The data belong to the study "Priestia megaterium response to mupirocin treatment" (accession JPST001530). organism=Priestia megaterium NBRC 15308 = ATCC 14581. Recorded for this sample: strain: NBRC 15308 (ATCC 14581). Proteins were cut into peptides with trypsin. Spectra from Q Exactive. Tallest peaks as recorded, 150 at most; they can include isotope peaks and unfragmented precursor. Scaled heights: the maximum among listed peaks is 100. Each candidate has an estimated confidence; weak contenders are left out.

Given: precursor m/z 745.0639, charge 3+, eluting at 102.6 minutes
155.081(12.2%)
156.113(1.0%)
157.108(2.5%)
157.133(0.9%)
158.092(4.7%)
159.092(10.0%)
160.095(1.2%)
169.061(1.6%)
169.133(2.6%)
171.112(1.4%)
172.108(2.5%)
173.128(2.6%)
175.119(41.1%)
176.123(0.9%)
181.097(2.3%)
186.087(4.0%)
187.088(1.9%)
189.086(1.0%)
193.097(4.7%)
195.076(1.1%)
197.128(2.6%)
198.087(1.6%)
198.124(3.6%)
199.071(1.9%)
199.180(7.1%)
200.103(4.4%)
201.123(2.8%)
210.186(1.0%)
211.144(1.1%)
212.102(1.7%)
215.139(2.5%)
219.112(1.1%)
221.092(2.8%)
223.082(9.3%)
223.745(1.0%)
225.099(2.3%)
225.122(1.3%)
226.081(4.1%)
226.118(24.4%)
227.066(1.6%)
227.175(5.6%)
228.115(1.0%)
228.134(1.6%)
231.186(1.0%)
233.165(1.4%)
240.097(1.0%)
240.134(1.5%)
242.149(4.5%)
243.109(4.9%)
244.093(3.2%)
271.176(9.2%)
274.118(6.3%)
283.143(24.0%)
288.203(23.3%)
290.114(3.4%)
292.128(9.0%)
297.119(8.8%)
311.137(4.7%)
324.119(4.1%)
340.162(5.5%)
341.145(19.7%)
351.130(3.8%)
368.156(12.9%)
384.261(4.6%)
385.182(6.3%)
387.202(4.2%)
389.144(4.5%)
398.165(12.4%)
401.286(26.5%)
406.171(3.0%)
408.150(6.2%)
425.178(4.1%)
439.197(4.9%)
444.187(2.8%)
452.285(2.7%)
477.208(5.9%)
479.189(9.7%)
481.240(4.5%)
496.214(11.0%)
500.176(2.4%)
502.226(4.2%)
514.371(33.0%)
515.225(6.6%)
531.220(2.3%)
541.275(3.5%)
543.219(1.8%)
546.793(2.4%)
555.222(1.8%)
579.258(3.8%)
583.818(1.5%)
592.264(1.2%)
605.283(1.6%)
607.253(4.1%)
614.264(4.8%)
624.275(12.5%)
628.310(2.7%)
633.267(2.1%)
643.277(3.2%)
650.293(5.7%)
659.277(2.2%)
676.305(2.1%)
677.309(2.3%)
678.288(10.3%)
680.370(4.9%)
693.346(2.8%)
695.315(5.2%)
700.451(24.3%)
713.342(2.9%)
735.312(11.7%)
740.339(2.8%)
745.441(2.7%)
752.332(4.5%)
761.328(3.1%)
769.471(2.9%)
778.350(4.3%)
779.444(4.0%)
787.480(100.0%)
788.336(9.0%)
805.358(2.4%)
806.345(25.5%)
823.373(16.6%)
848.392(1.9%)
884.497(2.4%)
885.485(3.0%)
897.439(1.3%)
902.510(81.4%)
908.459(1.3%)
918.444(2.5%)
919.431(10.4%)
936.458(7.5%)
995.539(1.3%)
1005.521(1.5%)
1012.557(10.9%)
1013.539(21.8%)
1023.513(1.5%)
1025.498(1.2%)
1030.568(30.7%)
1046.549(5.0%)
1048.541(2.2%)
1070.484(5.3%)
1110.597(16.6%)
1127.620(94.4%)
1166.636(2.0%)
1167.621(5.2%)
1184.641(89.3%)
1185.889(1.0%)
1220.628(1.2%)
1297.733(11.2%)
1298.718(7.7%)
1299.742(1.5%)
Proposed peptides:
- FYQNAAGAILGPQDSWLLLR, 99%
Molecular formula: C104H157N27O28; Calculated monoisotopic mass: 2232.1691 Da; Intensity explained: 78%; Cleavages seen: 17 of 19; Protein: Glycine cleavage system P-family protein (BG04_3710, A0A0B6AFC5); Organism: Priestia megaterium; Residues the ladder does not order: F1-Y2, N4-A5
Peaks accounted for:
787.480	y6
1127.620	y9
1184.641	y10
902.510	y7
175.119	y1
514.371	y4
1030.568	y8
401.286	y3
806.345	b8-NH3
226.118	internal-PQ
700.451	y5
283.143	a2
288.203	y2
1013.539	y8-NH3
341.145	internal-PQD
823.373	b8
1110.597	y9-NH3
624.275	b5
398.165	internal-GPQD
155.081	internal-GP
735.312	b7-NH3
1297.733	y11
1012.557	y8-H2O
919.431	b9-NH3
678.288	b6-NH3
159.092	immonium W
271.176	y2-NH3
292.128	internal-YQ
936.458	b9
199.180	internal-IL-CO
385.182	internal-QNAA
274.118	internal-SW
477.208	internal-YQNA
227.175	internal-IL
695.315	b6
1167.621	y10-NH3
439.197	b3
243.109	internal-QN
311.137	b2
158.092	y1-NH3
384.261	y3-NH3
389.144	internal-DSW
752.332	b7
242.149	internal-GAI
200.103	internal-AAG
387.202	internal-SWL
502.226	internal-DSWL
607.253	b5-NH3
186.087	internal-NA
198.124	internal-PQ-CO
244.093	internal-QD
406.171	internal-YQN
885.485	y7-NH3
769.471	y6-H2O
157.108	y1-H2O
918.444	b9-H2O
884.497	y7-H2O
805.358	b8-H2O
677.309	b6-H2O
1166.636	y10-H2O
583.818	y10-H2O²⁺
171.112	internal-LG
908.459	a9
160.095	immonium W M+1
176.123	y1 M+1